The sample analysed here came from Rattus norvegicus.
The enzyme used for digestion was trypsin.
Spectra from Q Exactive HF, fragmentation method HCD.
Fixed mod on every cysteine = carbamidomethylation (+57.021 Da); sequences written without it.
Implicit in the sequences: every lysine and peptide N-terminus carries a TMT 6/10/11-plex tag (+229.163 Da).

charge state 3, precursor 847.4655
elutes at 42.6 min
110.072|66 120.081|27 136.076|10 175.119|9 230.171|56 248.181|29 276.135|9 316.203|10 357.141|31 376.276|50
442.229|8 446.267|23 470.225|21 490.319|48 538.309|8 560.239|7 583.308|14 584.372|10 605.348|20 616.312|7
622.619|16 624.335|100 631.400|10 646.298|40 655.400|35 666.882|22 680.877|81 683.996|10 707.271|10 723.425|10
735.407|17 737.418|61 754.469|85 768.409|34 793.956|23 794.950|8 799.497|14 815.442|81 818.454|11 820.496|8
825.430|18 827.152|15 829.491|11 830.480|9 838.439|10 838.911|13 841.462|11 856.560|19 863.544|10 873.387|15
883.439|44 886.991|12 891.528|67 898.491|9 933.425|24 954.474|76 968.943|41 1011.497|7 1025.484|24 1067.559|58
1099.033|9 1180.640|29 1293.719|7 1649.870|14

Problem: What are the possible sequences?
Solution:
1. PTGVAVHPSGDIIIADYDNK (confidence 0.99)

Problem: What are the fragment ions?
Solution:
- 110.07: immonium H
- 136.08: immonium Y
- 230.17: tag ion
- 357.14: int(PSGD)
- 376.28: y1
- 446.27: b7 2+
- 470.23: int(PSGDI)
- 490.32: y2
- 538.31: b9 2+
- 583.31: int(PSGDII)
- 605.35: y3
- 624.34: b11 2+
- 655.40: b5
- 680.88: b12 2+
- 737.42: b13 2+
- 754.47: b6
- 768.41: y4
- 793.96: b14 2+
- 825.43: y13 2+
- 841.46: p-H2O 3+
- 883.44: y5
- 886.99: b16 2+
- 891.53: b7
- 954.47: y6
- 1067.56: y7
- 1180.64: y8
- 1293.72: y9
- 1649.87: y13

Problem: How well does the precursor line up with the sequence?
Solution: The mass error is +2.3 ppm, as the calculated m/z is 847.4635.

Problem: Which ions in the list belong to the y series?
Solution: y1, y2, y3, y4, y5, y6, y7, y8, y9 and y13.